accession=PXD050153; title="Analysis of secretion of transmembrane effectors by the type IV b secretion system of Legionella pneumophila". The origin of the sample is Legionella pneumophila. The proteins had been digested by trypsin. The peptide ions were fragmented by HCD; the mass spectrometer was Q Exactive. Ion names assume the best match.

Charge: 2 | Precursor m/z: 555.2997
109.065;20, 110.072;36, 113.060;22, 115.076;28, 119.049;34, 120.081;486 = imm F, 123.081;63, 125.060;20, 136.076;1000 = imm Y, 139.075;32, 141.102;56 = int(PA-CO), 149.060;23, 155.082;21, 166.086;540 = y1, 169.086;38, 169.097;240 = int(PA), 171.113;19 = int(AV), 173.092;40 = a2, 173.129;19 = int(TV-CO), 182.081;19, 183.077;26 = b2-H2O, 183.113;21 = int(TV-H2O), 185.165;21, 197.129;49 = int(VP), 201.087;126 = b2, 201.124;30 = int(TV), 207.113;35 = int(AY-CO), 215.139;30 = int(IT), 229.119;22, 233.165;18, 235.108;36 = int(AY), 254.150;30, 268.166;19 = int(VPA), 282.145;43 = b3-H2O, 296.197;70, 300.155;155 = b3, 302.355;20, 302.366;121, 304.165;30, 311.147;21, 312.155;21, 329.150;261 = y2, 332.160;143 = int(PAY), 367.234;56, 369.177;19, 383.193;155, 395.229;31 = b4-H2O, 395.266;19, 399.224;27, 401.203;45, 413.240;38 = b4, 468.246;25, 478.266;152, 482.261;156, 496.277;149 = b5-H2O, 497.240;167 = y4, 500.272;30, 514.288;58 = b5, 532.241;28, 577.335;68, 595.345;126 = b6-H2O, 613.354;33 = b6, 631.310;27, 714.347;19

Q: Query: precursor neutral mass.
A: 1108.585 Da, obtained as 2 × (m/z − 1.00728).

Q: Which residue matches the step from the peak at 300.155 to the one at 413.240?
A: Measured gap 113.085 versus residue mass 113.084: a match to leucine or isoleucine (L/I).

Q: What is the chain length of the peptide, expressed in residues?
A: 10 residues.

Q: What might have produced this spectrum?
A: EAVITVPAYF, probability 0.99

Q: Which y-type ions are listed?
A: y1, y2 and y4.